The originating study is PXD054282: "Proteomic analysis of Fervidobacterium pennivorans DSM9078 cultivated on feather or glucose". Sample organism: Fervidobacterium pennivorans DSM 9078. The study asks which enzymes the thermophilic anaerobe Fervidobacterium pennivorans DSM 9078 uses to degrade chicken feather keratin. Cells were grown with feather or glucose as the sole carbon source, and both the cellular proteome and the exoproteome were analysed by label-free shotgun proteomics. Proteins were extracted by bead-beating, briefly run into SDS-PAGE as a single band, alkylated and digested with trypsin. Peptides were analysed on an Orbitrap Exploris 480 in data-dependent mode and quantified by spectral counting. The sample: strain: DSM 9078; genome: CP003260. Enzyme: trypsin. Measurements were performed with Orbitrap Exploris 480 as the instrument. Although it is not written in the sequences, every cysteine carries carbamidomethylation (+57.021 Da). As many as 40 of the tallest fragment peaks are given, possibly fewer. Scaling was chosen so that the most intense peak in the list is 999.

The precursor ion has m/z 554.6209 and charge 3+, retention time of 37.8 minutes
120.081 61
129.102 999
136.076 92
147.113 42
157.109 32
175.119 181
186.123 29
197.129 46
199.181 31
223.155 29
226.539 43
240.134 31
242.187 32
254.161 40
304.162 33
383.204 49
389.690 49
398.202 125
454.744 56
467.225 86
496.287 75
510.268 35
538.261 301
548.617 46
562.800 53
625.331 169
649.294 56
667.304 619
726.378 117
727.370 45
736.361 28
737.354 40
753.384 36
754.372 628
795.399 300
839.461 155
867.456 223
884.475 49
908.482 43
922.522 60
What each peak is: 754.372 b6 | 667.304 y5 | 538.261 y4 | 795.399 y6 | 867.456 b7 | 175.119 y1 | 625.331 b5 | 839.461 a7 | 398.202 y6^2 | 726.378 a6 | 136.076 Y immonium | 467.225 y3 | 496.287 b4 | 649.294 y5-18 | 454.744 y7^2 | 562.800 b9^2 | 383.204 b3 | 389.690 y6-17^2 | 548.617 precursor-18^3 | 908.482 y7 | 254.161 b2 | 753.384 y12^2 | 304.162 y2 | 157.109 y1-18 | 242.187 internal-IK | 240.134 b4-17^2 | 736.361 b6-18
Best candidate: RPEIEEIKEAYER
Confidence in the match: confident
Mass error: -0.7 ppm; Explained intensity: 71%; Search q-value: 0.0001; Organism: Fervidobacterium pennivorans; Measured neutral mass: 1660.841 Da; Order taken from the database: none